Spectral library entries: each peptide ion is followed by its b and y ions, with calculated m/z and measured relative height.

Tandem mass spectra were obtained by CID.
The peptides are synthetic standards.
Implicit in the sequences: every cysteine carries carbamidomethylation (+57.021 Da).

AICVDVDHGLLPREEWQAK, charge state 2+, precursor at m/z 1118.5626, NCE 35
345.159 4 b3
444.228 2 b4
532.288 5 y4
559.254 7 b5
658.323 6 b6
661.330 5 y5
663.862 2 y11^2
723.880 5 b13^2
732.391 38 y12^2
773.350 15 b7
788.401 4 b14^2
790.373 6 y6
839.439 41 y14^2
852.922 5 b15^2
896.952 7 y15^2
910.409 19 b8
946.474 12 y7
967.430 10 b9
1009.991 62 b17^2
1026.502 28 y17^2
1043.527 65 y8
1045.510 56 b18^2
1080.514 32 b10
1083.044 17 y18^2
1156.611 20 y9
1193.598 44 b11
1269.695 7 y10
1326.716 26 y11
1446.752 7 b13
1463.775 100 y12
1575.795 5 b14
1578.802 16 y13
1677.871 7 y14
1704.837 10 b15
1792.898 4 y15
1890.917 4 b16
1891.966 6 y16

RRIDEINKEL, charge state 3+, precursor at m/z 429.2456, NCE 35
132.102 2 y1
195.123 6 y3^2
261.145 2 y2
271.164 47 b4^2
313.210 1 b2
335.685 9 b5^2
389.239 2 y3
392.227 48 b6^2
449.249 31 b7^2
503.282 2 y4
513.296 100 b8^2
541.320 5 b4
577.817 21 b9^2
616.366 2 y5
745.409 8 y6

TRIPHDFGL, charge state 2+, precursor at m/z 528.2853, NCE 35
189.123 3 y2
234.650 8 b4^2
258.156 14 b2
303.180 6 b5^2
336.192 9 y3
343.169 5 y6^2
360.693 67 b6^2
371.240 23 b3
434.227 68 b7^2
451.219 5 y4
462.738 100 b8^2
468.293 5 b4
477.761 3 y8^2
588.278 7 y5
605.352 30 b5
685.330 25 y6
720.379 30 b6
798.414 8 y7
867.447 2 b7
924.469 2 b8

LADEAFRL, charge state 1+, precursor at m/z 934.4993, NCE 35
429.198 1 b4
435.271 1 y3
500.235 3 b5
506.309 22 y4
635.351 100 y5
647.304 3 b6
750.378 8 y6
803.405 19 b7
821.415 95 y7

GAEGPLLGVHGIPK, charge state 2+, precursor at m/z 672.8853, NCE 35
244.166 33 y2
258.108 1 b3
315.130 3 b4
357.250 4 y3
410.756 2 y8^2
412.183 2 b5
414.271 15 y4
467.298 1 y9^2
494.764 1 b11^2
515.824 27 y10^2
525.267 10 b6
544.335 45 y11^2
551.330 21 y5
599.833 24 b13^2
608.856 29 y12^2
638.351 28 b7
644.375 6 y13^2
650.398 14 y6
695.372 2 b8
707.420 84 y7
794.441 10 b9
820.504 24 y8
931.500 17 b10
933.588 4 y9
988.521 7 b11
1030.641 24 y10
1087.662 9 y11
1101.605 100 b12
1198.658 1 b13
1216.705 4 y12

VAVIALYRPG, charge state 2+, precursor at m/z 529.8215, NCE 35
171.113 2 b2
173.092 27 y2
270.181 9 b3
329.193 13 y3
383.265 10 b4
443.779 74 b8^2
444.769 12 y8^2
454.302 19 b5
492.257 48 y4
567.386 27 b6
605.341 24 y5
676.378 23 y6
730.450 12 b7
789.462 20 y7
886.551 100 b8
888.530 8 y8

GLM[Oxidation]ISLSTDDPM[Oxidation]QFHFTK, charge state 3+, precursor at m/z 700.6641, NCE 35
318.148 14 b3
395.229 1 y3
431.232 6 b4
518.264 10 b5
526.255 12 y8^2
532.288 2 y4
583.769 5 y9^2
631.348 10 b6
641.282 12 y10^2
679.356 12 y5
691.806 14 y11^2
718.380 5 b7
735.322 34 y12^2
791.864 54 y13^2
819.428 2 b8
835.380 100 y14^2
891.922 96 y15^2
934.455 2 b9
965.440 48 y16^2
1049.482 3 b10
1051.503 6 y8

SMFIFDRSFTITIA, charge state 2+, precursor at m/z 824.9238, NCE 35
304.187 11 y3
366.148 8 b3
479.232 5 b4
518.318 3 y5
566.268 5 b9^2
616.792 8 b10^2
642.353 3 y11^2
665.387 5 y6
673.334 16 b11^2
723.858 100 b12^2
741.328 5 b6
780.400 46 b13^2
781.408 51 y13^2
897.429 3 b7
984.461 5 b8
1131.529 19 b9
1170.615 5 y10
1232.577 11 b10
1345.661 59 b11
1446.709 8 b12

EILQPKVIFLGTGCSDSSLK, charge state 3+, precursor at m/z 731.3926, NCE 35
243.134 9 b2
347.229 4 y3
355.216 4 b6^2
356.218 9 b3
434.261 13 y4
461.292 9 b8^2
477.713 17 y9^2
484.277 26 b4
506.224 26 y10^2
534.826 22 b9^2
549.288 13 y5
562.766 17 y11^2
591.368 43 b10^2
619.879 22 b11^2
636.320 43 y6
670.403 35 b12^2
692.842 17 y13^2
698.914 35 b13^2
778.929 13 b14^2
796.351 43 y7
806.424 4 y15^2
808.493 9 b7
822.445 9 b15^2
853.372 61 y8
854.951 39 y16^2
879.958 9 b16^2
918.980 17 y17^2
921.577 17 b8
923.474 17 b17^2
954.420 30 y9
966.990 100 b18^2
975.522 30 y18^2
1011.441 61 y10
1023.532 26 b19^2
1068.645 26 b9
1124.525 4 y11
1181.729 22 b10
1238.751 9 b11

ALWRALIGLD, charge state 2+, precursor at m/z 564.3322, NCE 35
185.128 3 b2
247.129 3 y2
304.150 27 y3
371.208 2 b3
417.234 26 y4
441.271 26 b8^2
472.272 10 y8^2
497.813 95 b9^2
527.309 13 b4
528.814 4 y9^2
530.318 5 y5
598.346 3 b5
601.356 5 y6
711.430 33 b6
757.457 3 y7
824.514 100 b7
881.536 25 b8
943.536 10 y8
994.620 3 b9

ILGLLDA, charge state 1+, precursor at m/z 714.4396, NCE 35
227.175 5 b2
284.197 45 b3
318.166 6 y3
397.281 94 b4
431.250 5 y4
488.271 19 y5
510.365 100 b5
601.356 7 y6
625.392 86 b6

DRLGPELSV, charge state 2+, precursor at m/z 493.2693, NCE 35
205.118 22 y2
272.135 5 b2
318.202 6 y3
385.219 7 b3
391.214 15 b7^2
434.730 100 b8^2
435.756 25 y8^2
442.241 9 b4
447.245 5 y4
539.294 1 b5
544.298 7 y5
601.319 8 y6
668.336 15 b6
714.403 8 y7
781.420 56 b7
868.452 28 b8

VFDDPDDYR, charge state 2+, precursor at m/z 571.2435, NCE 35
175.119 5 y1
247.144 22 b2
284.622 1 y4^2
333.148 3 y5^2
338.182 26 y2
362.171 12 b3
390.662 1 y6^2
448.175 2 y7^2
453.209 3 y3
477.198 29 b4
521.709 14 y8^2
665.289 54 y5
689.278 2 b6
780.316 24 y6
804.305 19 b7
895.343 100 y7
967.368 9 b8
1042.411 7 y8

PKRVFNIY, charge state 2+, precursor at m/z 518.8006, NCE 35
182.081 2 y1
295.165 3 y2
371.722 3 b6^2
382.256 2 b3
406.227 2 y6^2
428.264 100 b7^2
470.274 1 y7^2
481.325 2 b4
628.393 5 b5
742.436 6 b6
811.446 3 y6
855.520 3 b7